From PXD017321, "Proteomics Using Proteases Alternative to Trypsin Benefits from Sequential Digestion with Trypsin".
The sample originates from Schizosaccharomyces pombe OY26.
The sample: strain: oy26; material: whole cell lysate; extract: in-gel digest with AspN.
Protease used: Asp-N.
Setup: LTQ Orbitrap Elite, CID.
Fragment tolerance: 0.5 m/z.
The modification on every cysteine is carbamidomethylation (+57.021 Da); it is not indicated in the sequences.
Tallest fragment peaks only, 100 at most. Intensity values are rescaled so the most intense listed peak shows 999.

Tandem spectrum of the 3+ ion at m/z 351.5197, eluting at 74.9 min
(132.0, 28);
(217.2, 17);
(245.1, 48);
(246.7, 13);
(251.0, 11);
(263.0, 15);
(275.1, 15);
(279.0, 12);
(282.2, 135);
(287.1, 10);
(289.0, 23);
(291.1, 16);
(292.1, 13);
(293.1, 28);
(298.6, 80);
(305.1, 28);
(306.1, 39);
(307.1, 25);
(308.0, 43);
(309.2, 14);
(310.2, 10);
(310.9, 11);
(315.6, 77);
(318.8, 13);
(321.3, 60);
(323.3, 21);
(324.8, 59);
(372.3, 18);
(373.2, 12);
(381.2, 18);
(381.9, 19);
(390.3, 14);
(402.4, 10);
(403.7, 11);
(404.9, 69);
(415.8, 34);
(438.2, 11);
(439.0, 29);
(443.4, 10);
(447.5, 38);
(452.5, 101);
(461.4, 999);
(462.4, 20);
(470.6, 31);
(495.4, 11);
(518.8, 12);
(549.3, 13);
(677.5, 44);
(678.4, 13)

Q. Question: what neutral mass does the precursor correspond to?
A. The calculation (m/z − 1.00728) × 3 returns 1051.537 Da.

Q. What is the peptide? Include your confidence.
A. DEKFKICL (prob. 0.99)

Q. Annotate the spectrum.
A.
132.0 → y1
245.1 → b2
315.6 → b5-H2O^2
324.8 → b5^2
452.5 → b7-H2O^2 or b7-NH3^2
461.4 → b7^2

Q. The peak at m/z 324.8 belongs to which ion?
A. Identity of m/z 324.8: b5^2 - the first 5 residues (DEKFK), charge 2+.

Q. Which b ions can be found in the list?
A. b2, b5 and b7.